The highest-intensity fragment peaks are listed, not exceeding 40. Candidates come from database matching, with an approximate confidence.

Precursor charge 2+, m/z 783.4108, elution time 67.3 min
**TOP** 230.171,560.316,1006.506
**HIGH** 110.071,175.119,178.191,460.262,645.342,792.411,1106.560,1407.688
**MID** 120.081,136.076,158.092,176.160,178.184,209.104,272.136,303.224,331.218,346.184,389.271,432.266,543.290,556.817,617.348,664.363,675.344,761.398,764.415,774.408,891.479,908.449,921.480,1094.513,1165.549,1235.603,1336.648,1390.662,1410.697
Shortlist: {"(tmt)-TEGQFVDLTGNR": 0.99}
Modified residues: a TMT 6/10/11-plex tag on the N-terminus | Formula: C64[13C]4H109N18[15N]O23 | Mass error: +1.4 ppm | Matched intensity: 67% | Backbone bonds with an ion: 8 of 11 | Species: Homo sapiens | Stretches of unproven order: G3-Q4, L8-T9, G10-N11
Identified fragments:
- y1, 175.119
- y3, 346.184
- y5, 560.316
- y6, 675.344
- y7, 774.408
- y8, 921.480
- y10, 1106.560
- y11, 1235.603
- b1, 331.218
- b2, 460.262
- b4, 645.342
- b5, 792.411
- b6, 891.479
- b7, 1006.506
- y1-17, 158.092
- y2-17, 272.136
- y5-17, 543.290
- a1, 303.224
- a2, 432.266
- a4, 617.348
- a5, 764.415
- immonium F, 120.081
- cleaved tag, 230.171

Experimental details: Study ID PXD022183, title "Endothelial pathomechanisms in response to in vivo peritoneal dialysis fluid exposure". The sample was taken from Homo sapiens. Proteins were subjected to digestion with trypsin. Peptides were fragmented with HCD and the spectra were recorded on Q Exactive.